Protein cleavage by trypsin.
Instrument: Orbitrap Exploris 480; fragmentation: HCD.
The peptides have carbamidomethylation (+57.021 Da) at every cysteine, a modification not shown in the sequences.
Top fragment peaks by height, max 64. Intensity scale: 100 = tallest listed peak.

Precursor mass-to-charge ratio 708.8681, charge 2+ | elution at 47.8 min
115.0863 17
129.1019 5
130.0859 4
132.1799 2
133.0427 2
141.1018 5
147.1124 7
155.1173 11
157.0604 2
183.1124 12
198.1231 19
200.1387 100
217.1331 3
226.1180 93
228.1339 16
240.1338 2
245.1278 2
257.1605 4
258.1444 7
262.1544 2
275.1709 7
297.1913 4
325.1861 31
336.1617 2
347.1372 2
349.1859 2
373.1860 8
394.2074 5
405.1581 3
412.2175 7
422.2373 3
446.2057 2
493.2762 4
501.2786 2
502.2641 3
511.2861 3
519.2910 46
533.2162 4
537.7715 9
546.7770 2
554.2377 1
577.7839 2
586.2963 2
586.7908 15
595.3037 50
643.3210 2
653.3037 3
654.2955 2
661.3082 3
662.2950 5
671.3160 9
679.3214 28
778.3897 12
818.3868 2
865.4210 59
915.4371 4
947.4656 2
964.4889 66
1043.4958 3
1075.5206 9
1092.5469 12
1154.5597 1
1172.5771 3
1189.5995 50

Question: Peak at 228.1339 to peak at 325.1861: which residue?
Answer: Delta = 97.0522; match: proline (P) (residue mass 97.0528).

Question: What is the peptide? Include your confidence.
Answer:
1. NIPQVSVCPFQK [99%]

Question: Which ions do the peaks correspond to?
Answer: 200.14 a(2) | 226.12 int(PQ) | 964.49 y(8) | 865.42 y(7) | 1189.60 y(10) | 595.30 y(10)²⁺ | 519.29 y(4) | 325.19 b(3) | 679.32 y(5) | 198.12 int(PQ-CO) | 228.13 b(2) | 586.79 y(10)-NH3²⁺ | 778.39 y(6) | 1092.55 y(9) | 1075.52 y(9)-NH3 | 671.32 int(PQVSVC) | 537.77 y(9)-H2O²⁺ | 373.19 int(PFQ) | 147.11 y(1) | 258.14 y(2)-NH3 | 275.17 y(2) | 412.22 int(PQVS) | 129.10 y(1)-H2O | 662.30 y(5)-NH3 | 533.22 int(CPFQ) | 257.16 y(2)-H2O | 297.19 a(3) | 130.09 y(1)-NH3 | 405.16 int(CPF) | 502.26 y(4)-NH3 | 1172.58 y(10)-NH3 | 422.24 y(3) | 511.29 int(PQVSV) | 217.13 int(PF-CO) | 347.14 int(SVC) | 133.04 imm(C(cam)) | 546.78 y(9)²⁺ | 947.47 y(8)-NH3 | 245.13 int(PF) | 446.21 int(VSVC) | 501.28 y(4)-H2O | 586.30 y(10)-H2O²⁺

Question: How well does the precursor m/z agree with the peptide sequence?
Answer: We calculate m/z 708.8688, so the error is -1.0 ppm.

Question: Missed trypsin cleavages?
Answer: It has none.